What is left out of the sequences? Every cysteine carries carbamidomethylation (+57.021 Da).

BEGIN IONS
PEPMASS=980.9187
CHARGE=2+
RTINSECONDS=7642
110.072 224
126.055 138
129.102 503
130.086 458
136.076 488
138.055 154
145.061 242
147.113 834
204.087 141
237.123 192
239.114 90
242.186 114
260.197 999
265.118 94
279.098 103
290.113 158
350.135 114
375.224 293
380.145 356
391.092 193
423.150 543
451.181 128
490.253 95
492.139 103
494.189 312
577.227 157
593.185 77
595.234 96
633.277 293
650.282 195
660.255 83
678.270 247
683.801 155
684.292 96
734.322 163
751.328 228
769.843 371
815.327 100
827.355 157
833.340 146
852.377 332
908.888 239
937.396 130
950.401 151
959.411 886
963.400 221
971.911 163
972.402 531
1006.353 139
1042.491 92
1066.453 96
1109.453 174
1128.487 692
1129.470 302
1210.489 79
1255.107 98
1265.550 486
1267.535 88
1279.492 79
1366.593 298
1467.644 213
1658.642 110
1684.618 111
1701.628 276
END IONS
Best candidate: [Carbamyl]-TYDATTHFETTCDDIK
Posterior probability: 0.99
Calculated monoisotopic mass: 1959.8156 Da
Explained intensity: 76%
From protein: Rab GDP dissociation inhibitor beta (GDI2, P50395)
Position in protein: 403-418
Precursor neutral mass: 1959.823 Da
Stretches of unproven order: F8-E9
Explained peaks: {"110.072": "Imm-H", "129.102": "y1-H2O", "130.086": "y1-NH3", "136.076": "Imm-Y", "145.061": "b1", "147.113": "y1", "239.114": "internal TH", "242.186": "y2-H2O", "260.197": "y2", "279.098": "internal YD", "290.113": "b2-H2O", "350.135": "internal YDA", "375.224": "y3", "391.092": "internal CDD", "423.150": "b3", "451.181": "internal YDAT", "490.253": "y4", "492.139": "internal TCDD", "494.189": "b4", "577.227": "b5-H2O", "595.234": "b5", "633.277": "y10^2", "650.282": "y5", "678.270": "b6-H2O", "683.801": "y11^2", "734.322": "y12^2", "751.328": "y6", "769.843": "y13^2", "815.327": "b7-H2O", "827.355": "y14^2", "833.340": "b7", "852.377": "y7", "908.888": "y15^2", "963.400": "y8-H2O", "971.911": "p-H2O^2", "972.402": "p-NH3^2", "1109.453": "b9", "1128.487": "y9", "1265.550": "y10", "1366.593": "y11", "1467.644": "y12", "1701.628": "b14"}

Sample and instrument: organism=Homo sapiens. Recorded for this sample: material: cell line; strain: KURAMOCHI. Digestion protease: trypsin. Fragmentation was carried out by HCD.